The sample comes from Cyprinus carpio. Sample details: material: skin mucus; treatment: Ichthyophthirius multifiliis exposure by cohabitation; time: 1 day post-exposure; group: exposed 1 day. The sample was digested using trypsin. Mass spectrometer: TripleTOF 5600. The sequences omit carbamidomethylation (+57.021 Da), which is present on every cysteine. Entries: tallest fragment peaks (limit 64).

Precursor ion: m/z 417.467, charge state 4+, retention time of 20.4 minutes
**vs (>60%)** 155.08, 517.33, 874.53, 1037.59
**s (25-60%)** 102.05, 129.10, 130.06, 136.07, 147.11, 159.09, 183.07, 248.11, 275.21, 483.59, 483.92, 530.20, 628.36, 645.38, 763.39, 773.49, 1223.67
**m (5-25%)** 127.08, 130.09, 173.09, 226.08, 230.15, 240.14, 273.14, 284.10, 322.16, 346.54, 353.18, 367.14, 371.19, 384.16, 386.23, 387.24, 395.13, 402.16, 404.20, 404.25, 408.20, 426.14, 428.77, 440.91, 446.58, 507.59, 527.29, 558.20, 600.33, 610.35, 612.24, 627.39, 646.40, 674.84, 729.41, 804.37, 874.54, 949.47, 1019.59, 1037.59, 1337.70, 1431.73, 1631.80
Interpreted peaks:
- 1037.59: y8
- 517.33: y4
- 874.53: y7
- 159.09: imm. W
- 628.36: y5-NH3
- 183.07: b2-H2O
- 275.21: y2
- 136.07: imm. Y
- 129.10: y1-H2O
- 1223.67: y9
- 102.05: a1
- 773.49: y6
- 147.11: y1
- 404.25: y3
- 627.39: y5-H2O
- 387.24: y6^2
- 446.58: y10^3
- 1019.59: y8-H2O
- 371.19: int(QLE)
- 428.77: y7-H2O^2
- 386.23: y3-H2O
- 230.15: int(TK)
- 507.59: b12^3
- 1337.70: y10
- 353.18: int(QLE-H2O)
- 130.09: y1-NH3
- 173.09: a2
- 346.54: y8^3
- 612.24: b5-H2O
Ranked matches:
#1 EAENWYTKQLEKK (prob. 99%)
Modifications: none; Molecular formula: C75H115N19O24; Intensity explained: 55%; Bond coverage: 9 of 12; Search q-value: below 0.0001; Measured neutral mass: 1665.839 Da; Stretches of unproven order: E1-E3, K8-Q9